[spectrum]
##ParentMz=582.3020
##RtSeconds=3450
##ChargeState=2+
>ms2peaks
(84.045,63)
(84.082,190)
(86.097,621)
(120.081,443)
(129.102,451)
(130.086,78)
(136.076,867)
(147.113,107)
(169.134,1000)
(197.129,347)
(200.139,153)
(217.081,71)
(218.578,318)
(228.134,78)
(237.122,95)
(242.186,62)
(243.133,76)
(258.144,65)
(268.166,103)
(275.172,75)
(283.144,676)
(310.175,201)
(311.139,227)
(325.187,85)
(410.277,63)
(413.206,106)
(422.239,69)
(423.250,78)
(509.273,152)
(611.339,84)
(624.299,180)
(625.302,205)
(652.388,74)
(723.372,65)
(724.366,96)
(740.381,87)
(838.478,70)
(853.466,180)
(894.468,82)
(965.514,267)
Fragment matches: y2 +KY = 310.175, y5 +STI = 611.339, y6 +E = 740.381, y7 +L = 853.466, b2 +YF = 311.139, a2 = 283.144, internal-ES = 217.081, internal-IK = 242.186, internal-LE = 243.133, Imm-E-H2O = 84.045, Imm-K-NH3 = 84.082, Imm-L/I = 86.097, Imm-F = 120.081, Imm-Y = 136.076
Likeliest peptide: YFLESTIKY
Posterior probability: 99%
PTMs: none
Formula: C57H82N10O16
Calculated mass: 1162.5910 Da
Precursor mass error: -1.4 ppm
Share of listed intensity explained: 46%
Backbone bonds with an ion: 4 of 8
From protein: Large ribosomal subunit protein mL66 (mRpS18A, Q8IGA1)
Neutral mass: 1162.589 Da
Order not fixed by the main ion series: Y1-F2, S5-I7, K8-Y9

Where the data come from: Organism of origin: Drosophila melanogaster. Recorded for this sample: material: flight muscle. The proteins had been digested by trypsin. Fragmentation: HCD; instrument: Q Exactive HF.